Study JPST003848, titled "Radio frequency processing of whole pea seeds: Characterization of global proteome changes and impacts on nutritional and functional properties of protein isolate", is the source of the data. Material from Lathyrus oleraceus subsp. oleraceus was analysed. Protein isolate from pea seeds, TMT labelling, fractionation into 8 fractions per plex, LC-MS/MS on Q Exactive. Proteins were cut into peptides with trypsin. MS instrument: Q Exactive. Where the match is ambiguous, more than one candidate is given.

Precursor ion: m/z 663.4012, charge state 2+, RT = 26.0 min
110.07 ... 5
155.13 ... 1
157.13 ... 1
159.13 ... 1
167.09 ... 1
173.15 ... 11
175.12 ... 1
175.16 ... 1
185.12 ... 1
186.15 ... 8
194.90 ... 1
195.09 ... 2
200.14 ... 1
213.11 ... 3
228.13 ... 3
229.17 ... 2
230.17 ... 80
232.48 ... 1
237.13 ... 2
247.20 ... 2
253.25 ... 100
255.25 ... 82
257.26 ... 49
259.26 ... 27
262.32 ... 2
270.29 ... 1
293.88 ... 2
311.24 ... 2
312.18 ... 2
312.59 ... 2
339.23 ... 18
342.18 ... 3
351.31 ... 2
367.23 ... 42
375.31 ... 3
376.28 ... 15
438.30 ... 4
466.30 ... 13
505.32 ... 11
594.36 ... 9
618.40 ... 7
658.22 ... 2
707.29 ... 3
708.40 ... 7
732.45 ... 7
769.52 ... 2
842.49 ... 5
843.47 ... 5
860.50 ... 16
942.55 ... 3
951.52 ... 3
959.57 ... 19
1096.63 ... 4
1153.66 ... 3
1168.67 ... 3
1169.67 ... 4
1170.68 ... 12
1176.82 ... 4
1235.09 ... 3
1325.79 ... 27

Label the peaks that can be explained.
y1 376.28; y2 505.32; y3 618.40; y4 732.45; y5 860.50; y6 959.57; b1 367.23; b2 466.30; b3 594.36; b4 708.40; y5-H2O 842.49; y5-NH3 843.47; y6-NH3 942.55; a1 339.23; a2 438.30; p 1325.79; internal VQN 342.18; imm H 110.07; tag ion 230.17

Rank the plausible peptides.
(+229.16)-HVQNLEK(+229.16)
How sure: near certain

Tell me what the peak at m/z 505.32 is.
The ion at m/z 505.32 is y2, corresponding to the last 2 residues (EK), charge 1+.

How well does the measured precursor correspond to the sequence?
The m/z calculates to 663.4007, so the error is +0.7 ppm.

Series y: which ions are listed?
y1, y2, y3, y4, y5 and y6.

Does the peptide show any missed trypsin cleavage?
There are none.